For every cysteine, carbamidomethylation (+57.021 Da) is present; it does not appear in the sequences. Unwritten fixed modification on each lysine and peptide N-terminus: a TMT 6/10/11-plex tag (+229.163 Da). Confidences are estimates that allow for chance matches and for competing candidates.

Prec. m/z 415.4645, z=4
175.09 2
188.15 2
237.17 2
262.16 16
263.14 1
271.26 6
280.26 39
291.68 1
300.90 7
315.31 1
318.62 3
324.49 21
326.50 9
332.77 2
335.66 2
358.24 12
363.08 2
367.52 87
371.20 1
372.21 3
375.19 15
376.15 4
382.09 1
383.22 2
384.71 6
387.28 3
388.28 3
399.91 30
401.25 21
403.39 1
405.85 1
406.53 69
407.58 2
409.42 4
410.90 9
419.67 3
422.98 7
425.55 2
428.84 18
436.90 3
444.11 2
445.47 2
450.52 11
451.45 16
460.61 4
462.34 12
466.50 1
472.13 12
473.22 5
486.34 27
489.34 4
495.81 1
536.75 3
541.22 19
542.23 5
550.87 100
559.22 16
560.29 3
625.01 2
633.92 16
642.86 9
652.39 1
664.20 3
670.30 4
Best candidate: HCHHVAEPSLSR
How sure: 0.99
Modifications: only the fixed ones
Chemical formula: C67[13C]4H112N23[15N]O20S
Precursor mass error: -1.3 ppm
Matched intensity: 62%
Source protein: F-box/LRR-repeat protein 15 (Fbxl15, Q91W61)
Protein's organism: Mus musculus
Observed mass: 1657.829 Da
What each peak is: {"y2": 262.16, "y5^2+": 280.26, "y3-NH3": 358.24, "b7^3+ or b1": 367.52, "y3": 375.19, "y3 isotope": 376.15, "b8^3+": 399.91, "b4^2+": 401.25, "y4": 462.34, "b6^2+": 486.34, "y5-H2O": 541.22, "y5-H2O isotope": 542.23, "b7^2+": 550.87, "y5": 559.22, "y5 isotope": 560.29, "b9-H2O^2+": 633.92, "b9^2+": 642.86, "b3": 664.20}

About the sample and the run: Species listed for the study: Homo sapiens and Mus musculus. The sample: material: hippocampus; tmt channels: Ubqln2 knockout and wild type littermates mixed; method: TMT10-plex SPS-MS3, Orbitrap Fusion; fraction: 9. Digestion enzyme: trypsin. The experiment used CID for fragmentation. Fragments were measured at unit resolution, so match them within 0.5 m/z.